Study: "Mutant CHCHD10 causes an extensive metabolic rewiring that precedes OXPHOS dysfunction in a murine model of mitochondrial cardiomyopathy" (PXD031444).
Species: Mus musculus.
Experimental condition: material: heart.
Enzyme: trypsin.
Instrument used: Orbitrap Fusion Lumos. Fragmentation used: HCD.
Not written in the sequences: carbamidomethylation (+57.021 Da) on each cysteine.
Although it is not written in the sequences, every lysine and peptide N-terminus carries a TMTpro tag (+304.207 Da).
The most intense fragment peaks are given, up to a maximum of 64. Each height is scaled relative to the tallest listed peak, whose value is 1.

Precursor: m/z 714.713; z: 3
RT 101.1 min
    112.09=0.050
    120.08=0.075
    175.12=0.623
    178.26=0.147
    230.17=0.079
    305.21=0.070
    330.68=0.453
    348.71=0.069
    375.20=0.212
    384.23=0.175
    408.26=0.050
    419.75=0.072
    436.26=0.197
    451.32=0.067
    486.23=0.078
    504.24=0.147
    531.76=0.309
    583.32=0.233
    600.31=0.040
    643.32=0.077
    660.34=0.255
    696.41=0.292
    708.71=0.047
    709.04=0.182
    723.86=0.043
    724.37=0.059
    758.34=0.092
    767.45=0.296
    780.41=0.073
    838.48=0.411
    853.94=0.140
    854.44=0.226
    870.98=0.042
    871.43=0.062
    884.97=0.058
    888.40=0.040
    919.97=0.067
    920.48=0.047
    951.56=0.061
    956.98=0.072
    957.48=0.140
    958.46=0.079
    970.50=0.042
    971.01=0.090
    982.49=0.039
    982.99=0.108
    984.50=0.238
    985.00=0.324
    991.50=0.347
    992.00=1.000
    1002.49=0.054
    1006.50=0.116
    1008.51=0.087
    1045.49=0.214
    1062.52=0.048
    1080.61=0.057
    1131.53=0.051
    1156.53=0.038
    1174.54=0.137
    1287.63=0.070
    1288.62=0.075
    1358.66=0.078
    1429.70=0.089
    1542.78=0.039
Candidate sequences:
* MFLAALESSLDREAER | 99%
Mods: only the fixed ones
Monoisotopic mass: 2141.1111 Da
Share of listed intensity explained: 68%
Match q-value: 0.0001
Taxon: Mus musculus
Residues the ladder does not order: S8-D11, A14-E15
Ion assignments:
175.12,y1
330.68,y5++
838.48,b5
985.00,b15++ iso1
531.76,y9++
767.45,b4
696.41,b3
660.34,y5
984.50,b15++
583.32,b2
854.44,y15++ iso1
1045.49,y9-NH3
375.20,y3
436.26,b1
709.04,prec-NH3+++
504.24,y4
957.48,y8-H2O
853.94,y15++
1174.54,y10-NH3
758.34,y6-NH3
1429.70,y13-NH3
958.46,y8-NH3
486.23,y4-H2O
1358.66,y12-NH3
643.32,y5-NH3
120.08,imm. F
780.41,y14++
1287.63,y11-NH3
305.21,intact tag
871.43,y7-NH3
951.56,b6
724.37,y13++ iso1
1080.61,b7
112.09,imm. R-NH3
408.26,a1
1062.52,y9
708.71,prec-H2O+++
723.86,y13++
1542.78,y14-NH3